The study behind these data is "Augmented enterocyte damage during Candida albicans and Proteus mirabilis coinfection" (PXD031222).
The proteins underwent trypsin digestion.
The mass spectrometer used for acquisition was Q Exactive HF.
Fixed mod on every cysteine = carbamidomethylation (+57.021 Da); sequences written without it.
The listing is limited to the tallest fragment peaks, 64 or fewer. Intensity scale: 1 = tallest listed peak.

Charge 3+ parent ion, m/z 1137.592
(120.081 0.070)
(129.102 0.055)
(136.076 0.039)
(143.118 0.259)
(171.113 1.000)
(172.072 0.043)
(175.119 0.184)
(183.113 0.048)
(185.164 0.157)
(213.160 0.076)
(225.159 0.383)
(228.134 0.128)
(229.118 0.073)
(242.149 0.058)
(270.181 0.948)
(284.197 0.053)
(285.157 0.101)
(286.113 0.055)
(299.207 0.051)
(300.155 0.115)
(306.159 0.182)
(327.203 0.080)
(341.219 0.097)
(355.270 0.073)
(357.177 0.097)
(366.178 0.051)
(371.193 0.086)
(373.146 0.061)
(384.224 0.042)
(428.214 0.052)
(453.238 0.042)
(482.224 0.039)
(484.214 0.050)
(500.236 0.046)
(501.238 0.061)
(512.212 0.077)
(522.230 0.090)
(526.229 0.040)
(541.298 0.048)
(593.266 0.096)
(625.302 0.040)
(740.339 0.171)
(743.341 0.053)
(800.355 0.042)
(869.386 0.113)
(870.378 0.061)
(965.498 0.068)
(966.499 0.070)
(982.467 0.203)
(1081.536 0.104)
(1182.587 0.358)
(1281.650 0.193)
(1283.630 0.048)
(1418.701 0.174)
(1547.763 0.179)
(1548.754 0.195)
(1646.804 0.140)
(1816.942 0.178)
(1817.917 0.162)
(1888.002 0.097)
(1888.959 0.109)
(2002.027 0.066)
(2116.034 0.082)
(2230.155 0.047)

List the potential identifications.
VAVIGGGNSGVEAAIDLAGLVEHVTVLEFASEMR (prob. 99%)

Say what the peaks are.
F immonium: 120.08
a2: 143.12
b2: 171.11
internal GN: 172.07
y1: 175.12
internal VI-CO: 185.16
internal VI: 213.16
internal IGG: 228.13
internal VE: 229.12
internal LAG: 242.15
b3: 270.18
internal AVI: 284.20
internal IGGG: 285.16
internal GGGN: 286.11
internal VEA: 300.16
y2: 306.16
internal VIGG: 327.20
internal AVIG: 341.22
internal GVEA: 357.18
internal VEH: 366.18
internal VEAA: 371.19
y4: 522.23
y5: 593.27
y6: 740.34
y7: 869.39
y8: 982.47
y9: 1081.54
y10: 1182.59
y11: 1281.65
y12: 1418.70
y13: 1547.76
y13 iso1: 1548.75
y14: 1646.80
y16: 1816.94
y19: 2116.03

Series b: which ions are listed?
b2 and b3.

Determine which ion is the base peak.
m/z 171.113 = b2; the first 2 residues (VA), charge 1+.

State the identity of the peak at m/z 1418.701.
Peak m/z 1418.701 -> y12: the last 12 residues (HVTVLEFASEMR), charge 1+.